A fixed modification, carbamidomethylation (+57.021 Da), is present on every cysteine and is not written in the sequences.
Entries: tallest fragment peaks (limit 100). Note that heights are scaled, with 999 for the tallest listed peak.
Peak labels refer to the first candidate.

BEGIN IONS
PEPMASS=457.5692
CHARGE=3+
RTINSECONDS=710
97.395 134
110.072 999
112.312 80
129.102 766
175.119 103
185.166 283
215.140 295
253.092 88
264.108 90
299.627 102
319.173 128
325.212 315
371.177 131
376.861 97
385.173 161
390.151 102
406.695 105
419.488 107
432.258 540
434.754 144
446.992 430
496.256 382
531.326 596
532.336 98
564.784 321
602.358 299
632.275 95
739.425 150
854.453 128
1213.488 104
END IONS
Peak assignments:
- 110.072: imm. H
- 175.119: y1
- 215.140: a2
- 253.092: int. HD
- 319.173: y3
- 376.861: y10+++
- 385.173: b6++
- 390.151: int. HHD
- 432.258: y4
- 496.256: y9++
- 531.326: y5
- 564.784: y10++
- 602.358: y6
- 632.275: b5
- 739.425: y7
- 854.453: y8
Sequence: IEHHDHAVLSGR
Match confidence: very high
Formula: C58H91N21O18 | Calculated mass: 1369.6851 Da | Backbone bonds with an ion: 9 of 11 | Source protein: Apoptosis-inducing factor 1, mitochondrial (NEZAVI_LOCUS4315, A0A9P0EEL4) | Location: 485-496 | Protein's organism: Nezara viridula | Residues whose order the peaks leave open: I1-E2, S10-G11

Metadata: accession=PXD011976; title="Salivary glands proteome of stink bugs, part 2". Sample from Nezara viridula. Digestion protease: trypsin. Measured on Q Exactive Plus.